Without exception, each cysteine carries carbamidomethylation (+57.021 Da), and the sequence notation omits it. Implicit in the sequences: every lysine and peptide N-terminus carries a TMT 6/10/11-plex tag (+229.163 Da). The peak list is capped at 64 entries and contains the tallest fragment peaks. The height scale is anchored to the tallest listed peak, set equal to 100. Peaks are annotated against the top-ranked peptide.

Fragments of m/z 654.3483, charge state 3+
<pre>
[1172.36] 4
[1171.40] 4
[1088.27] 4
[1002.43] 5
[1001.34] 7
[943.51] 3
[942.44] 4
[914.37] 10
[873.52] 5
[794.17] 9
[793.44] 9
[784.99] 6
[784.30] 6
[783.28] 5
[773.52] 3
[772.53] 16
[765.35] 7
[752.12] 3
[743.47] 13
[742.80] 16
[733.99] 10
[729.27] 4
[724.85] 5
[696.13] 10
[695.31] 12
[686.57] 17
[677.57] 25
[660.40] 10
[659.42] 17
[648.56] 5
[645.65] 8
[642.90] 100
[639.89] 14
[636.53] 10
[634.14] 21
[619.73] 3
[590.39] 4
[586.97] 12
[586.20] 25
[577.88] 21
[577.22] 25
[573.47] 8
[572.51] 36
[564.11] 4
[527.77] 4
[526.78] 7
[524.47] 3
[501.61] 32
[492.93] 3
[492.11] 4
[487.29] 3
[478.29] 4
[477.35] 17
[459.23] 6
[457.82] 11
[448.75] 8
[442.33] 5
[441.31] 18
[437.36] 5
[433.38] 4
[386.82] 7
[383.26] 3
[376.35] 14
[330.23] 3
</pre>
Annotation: no assignments
Best hit: no reliable match

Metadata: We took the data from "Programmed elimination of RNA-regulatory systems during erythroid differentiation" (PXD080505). The study covers Homo sapiens and Mus musculus. Experimental condition: material: sorted blood reticulocytes; method: TMT multiplexed, SPS-MS3 with FAIMS; fraction: BPRP fraction 09. The protease here was trypsin. For these spectra the fragmentation method was CID. Fragment tolerance: 0.5 m/z.